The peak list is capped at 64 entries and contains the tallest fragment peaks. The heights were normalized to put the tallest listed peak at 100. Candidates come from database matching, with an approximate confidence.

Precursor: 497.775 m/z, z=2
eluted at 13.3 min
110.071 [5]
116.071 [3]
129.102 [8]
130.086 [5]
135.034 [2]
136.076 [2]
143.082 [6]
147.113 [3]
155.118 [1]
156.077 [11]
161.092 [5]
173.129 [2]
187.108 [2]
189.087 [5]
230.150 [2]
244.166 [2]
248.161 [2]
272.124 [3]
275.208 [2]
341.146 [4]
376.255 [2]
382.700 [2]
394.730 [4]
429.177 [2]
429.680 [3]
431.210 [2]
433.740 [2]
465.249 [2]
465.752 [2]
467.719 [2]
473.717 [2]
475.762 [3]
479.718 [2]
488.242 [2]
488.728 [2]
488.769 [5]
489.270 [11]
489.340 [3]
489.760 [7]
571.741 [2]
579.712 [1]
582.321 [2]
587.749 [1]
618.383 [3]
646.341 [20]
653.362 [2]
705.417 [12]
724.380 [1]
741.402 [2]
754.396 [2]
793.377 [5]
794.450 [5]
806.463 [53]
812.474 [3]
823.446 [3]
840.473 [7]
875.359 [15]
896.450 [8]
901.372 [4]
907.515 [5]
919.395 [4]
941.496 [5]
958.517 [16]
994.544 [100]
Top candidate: STTSELTKK (0.99)
Formula: C41H75N11O17 | Share of listed intensity explained: 52% | Cleavages seen: 8 of 8 | Protein match: Golgin subfamily B member 1 (GOLGB1, Q14789) | Taxon: Homo sapiens | Stretches of unproven order: none
Fragment assignments: 147.113 [y1], 275.208 [y2], 376.255 [y3], 489.340 [y4], 618.383 [y5], 705.417 [y6], 806.463 [y7], 907.515 [y8], 189.087 [b2], 129.102 [y1-H2O], 130.086 [y1-NH3], 394.730 [y7-H2O++], 272.124 [b3-H2O], 161.092 [a2], 488.769 [precursor-H2O++], 994.544 [precursor]

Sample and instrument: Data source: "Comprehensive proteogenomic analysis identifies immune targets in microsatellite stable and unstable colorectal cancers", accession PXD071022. Sample source (organism): Homo sapiens. Recorded for this sample: material: primary tumor tissue (colon); clinical group: colorectal adenocarcinoma; extract: HLA class I peptides (W6/32 immunoprecipitation). Protease digestion: not performed. Data acquired on Orbitrap Ascend.